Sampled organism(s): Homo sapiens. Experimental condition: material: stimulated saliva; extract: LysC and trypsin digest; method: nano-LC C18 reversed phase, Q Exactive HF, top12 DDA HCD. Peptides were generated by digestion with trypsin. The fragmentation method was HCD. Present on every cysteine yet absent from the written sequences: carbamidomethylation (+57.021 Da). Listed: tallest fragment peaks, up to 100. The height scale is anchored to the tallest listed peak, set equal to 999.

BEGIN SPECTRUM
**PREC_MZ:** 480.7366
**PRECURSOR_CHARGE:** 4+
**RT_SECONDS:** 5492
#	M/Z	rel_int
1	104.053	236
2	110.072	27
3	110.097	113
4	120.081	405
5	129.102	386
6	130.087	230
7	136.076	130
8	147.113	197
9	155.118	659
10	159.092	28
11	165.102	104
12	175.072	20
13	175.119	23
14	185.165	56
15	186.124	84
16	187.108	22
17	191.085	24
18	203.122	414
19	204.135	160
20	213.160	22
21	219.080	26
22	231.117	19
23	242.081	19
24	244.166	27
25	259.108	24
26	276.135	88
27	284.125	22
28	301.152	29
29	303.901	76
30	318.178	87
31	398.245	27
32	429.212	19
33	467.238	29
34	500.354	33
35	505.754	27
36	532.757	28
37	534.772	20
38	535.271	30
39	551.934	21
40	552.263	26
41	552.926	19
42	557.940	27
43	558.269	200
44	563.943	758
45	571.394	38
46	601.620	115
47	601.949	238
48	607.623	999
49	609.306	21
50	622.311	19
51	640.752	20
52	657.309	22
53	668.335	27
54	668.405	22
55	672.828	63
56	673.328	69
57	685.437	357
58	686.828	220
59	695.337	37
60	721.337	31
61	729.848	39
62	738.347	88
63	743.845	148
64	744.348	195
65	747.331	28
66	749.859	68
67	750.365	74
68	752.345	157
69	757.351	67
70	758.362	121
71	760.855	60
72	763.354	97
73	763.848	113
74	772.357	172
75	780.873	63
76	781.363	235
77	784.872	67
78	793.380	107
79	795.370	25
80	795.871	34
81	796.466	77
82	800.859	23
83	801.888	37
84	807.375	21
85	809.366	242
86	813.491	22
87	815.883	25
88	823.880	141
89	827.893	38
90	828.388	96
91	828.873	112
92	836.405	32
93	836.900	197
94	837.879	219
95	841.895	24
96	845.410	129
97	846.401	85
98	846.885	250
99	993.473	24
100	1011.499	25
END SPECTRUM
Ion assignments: 104.053: immonium M, 120.081: immonium F, 129.102: y1-H2O, 130.087: y1-NH3, 136.076: immonium Y, 147.113: y1, 159.092: immonium W, 175.072: internal-SS, 186.124: y2-H2O, 187.108: y2-NH3, 191.085: internal-MS-CO, 203.122: a2, 204.135: y2, 219.080: internal-MS, 231.117: b2, 301.152: y3-NH3, 318.178: y3, 429.212: y4-H2O, 467.238: internal-RYF, 505.754: y8++, 563.943: y13+++, 607.623: y14+++, 668.335: y10-NH3++, 749.859: y11-NH3++, 750.365: y11-NH3++ isotope, 757.351: y6, 801.888: b12++, 807.375: internal-PRYFEN, 836.405: y13-H2O++, 836.900: y13-NH3++, 845.410: y13++, 993.473: y8-NH3
Candidate peptides: {"VMSSYRWPRYFENGK": "99%"}
Modifications: none | Theoretical neutral mass: 1918.9148 Da | Precursor error: +1.3 ppm | Stretches of unproven order: S3-W7, P8-R9, Y10-E12